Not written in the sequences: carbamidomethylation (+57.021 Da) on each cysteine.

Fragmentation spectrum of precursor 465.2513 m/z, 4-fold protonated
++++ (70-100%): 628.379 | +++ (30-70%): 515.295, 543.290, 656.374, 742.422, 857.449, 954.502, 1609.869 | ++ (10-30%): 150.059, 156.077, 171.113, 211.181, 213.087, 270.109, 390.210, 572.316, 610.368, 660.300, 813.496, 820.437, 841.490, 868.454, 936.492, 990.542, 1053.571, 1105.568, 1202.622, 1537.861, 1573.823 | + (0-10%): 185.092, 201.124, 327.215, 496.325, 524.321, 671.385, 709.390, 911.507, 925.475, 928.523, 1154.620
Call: GIRESLPDGIKRATDVM
Match probability: 0.99
Formula: C78H136N24O26S
Calculated mass: 1856.9778 Da
Precursor error: -0.9 ppm
Backbone bonds with an ion: 10 of 16
From protein: Adenosylhomocysteinase (ahcy-1, P27604)
Species: Caenorhabditis elegans
Termini: one end was not made by the enzyme
Residues whose order the peaks leave open: G1-I2, E4-S5, K11-D15
Labelled peaks:
628.379  a(6)
543.290  b(5)
656.374  b(6)
1609.869  b(15)
515.295  a(5)
150.059  y(1)
1202.622  y(11)
990.542  y(9)
868.454  b(8)
1105.568  y(10)
270.109  internal PDG
171.113  b(2)
820.437  y(7)
327.215  b(3)
925.475  b(9)

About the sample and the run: Derived from Caenorhabditis elegans. Recorded for this sample: strain: syp-4::ha(ie29); gfp::cosa-1(meIs8); genotype: HA-tagged SYP-4, GFP-tagged COSA-1; material: meiotic nuclei from germline; time: young adult (48 hours after L1); medium: peptone-enriched nematode growth medium with E. coli OP50; treatment: bait: anti-HA antibody (SYP-4::HA); extract: anti-HA immunoprecipitation, in-gel digestion. For digestion, chymotrypsin was used.